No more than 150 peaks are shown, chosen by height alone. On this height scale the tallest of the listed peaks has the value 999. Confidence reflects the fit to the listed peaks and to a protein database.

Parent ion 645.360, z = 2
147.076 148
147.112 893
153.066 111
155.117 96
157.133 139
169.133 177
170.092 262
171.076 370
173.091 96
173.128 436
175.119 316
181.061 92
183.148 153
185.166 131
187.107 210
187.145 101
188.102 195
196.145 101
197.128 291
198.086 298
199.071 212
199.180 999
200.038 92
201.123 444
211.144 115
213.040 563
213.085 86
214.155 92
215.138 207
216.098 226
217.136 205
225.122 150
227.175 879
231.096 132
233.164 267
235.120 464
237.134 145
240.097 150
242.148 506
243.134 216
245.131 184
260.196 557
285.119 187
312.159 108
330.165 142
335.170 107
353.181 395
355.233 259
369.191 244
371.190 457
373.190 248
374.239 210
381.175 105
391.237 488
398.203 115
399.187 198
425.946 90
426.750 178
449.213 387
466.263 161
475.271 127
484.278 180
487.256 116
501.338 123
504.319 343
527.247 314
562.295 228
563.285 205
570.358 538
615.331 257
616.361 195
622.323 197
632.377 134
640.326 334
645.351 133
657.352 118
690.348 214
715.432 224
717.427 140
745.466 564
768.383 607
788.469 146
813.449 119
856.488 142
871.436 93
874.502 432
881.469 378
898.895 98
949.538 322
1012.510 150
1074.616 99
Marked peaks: 147.11 [y(1)]; 188.10 [a(2)]; 198.09 [b(2)-H2O]; 199.07 [b(2)-NH3]; 216.10 [b(2)]; 260.20 [y(2)]; 285.12 [b(3)-H2O]; 330.17 [int(SLE)]; 353.18 [int(ELQ-H2O)]; 355.23 [int(LQL)]; 371.19 [int(ELQ)]; 373.19 [int(QLM)]; 391.24 [y(3)]; 398.20 [b(4)-H2O]; 399.19 [b(4)-NH3]; 484.28 [int(LELQ)]; 504.32 [y(4)]; 527.25 [b(5)-H2O]; 632.38 [y(5)]; 640.33 [b(6)-H2O]; 745.47 [y(6)]; 768.38 [b(7)-H2O]; 856.49 [y(7)-H2O]; 874.50 [y(7)]; 881.47 [b(8)-H2O]; 1012.51 [b(9)-H2O]; 1074.62 [y(9)]
Candidate peptides:
  QSSLELQLMIK 0.99
Calculated mass: 1288.7061 Da | Explained intensity: 37% | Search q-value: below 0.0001 | Protein: Mediator of RNA polymerase II transcription subunit 12 (MED12, Q93074) | Protein's organism: Homo sapiens

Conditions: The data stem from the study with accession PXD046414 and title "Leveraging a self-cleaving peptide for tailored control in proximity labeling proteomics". The sample material stems from Homo sapiens. Sample details: material: cells; extract: streptavidin pull-down of biotinylated proteins. Proteins were proteolysed with trypsin. Spectrometer: Q Exactive HF. Multiply charged fragments may be listed at their singly charged m/z, since the data were charge-deconvoluted.